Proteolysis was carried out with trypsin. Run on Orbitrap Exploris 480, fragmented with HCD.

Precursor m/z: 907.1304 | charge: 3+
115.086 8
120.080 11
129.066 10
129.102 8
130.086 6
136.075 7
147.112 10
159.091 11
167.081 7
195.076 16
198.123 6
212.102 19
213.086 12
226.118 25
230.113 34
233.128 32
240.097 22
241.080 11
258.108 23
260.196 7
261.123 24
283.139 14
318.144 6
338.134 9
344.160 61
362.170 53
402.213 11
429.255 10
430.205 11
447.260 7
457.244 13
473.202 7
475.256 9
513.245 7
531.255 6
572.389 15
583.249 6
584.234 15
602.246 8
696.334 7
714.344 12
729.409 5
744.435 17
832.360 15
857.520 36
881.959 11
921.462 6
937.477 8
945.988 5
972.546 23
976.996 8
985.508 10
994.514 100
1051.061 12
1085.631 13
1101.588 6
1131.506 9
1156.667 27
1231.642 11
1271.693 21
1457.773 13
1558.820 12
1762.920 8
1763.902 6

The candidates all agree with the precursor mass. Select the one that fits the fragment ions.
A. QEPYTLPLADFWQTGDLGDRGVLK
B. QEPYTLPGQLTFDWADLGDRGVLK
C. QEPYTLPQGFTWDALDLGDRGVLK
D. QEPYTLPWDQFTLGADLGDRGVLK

Option C, QEPYTLPQGFTWDALDLGDRGVLK.

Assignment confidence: 0.99
Peak assignments:
imm. F	120.080
y1-18	129.102
y1-17	130.086
imm. Y	136.075
y1	147.112
imm. W	159.091
int PQ-28	198.123
int PQ	226.118
a2	230.113
int PY-28	233.128
b2-18	240.097
b2-17	241.080
b2	258.108
y2	260.196
int PY	261.123
int PQG	283.139
b3-17	338.134
int PYT-18	344.160
int PYT	362.170
int PQGF	430.205
int PYTL	475.256
int PQGFT	531.255
y5	572.389
b5-17	602.246
b6-18	714.344
y7	744.435
y8	857.520
y16^2	881.959
y17-17^2	937.477
y17^2	945.988
y9	972.546
y18-18^2	985.508
y18^2	994.514
y19^2	1051.061
y10	1085.631
y20^2	1101.588
y11	1156.667
y22^2	1231.642
y12	1271.693
y13	1457.773
y14	1558.820
y16	1762.920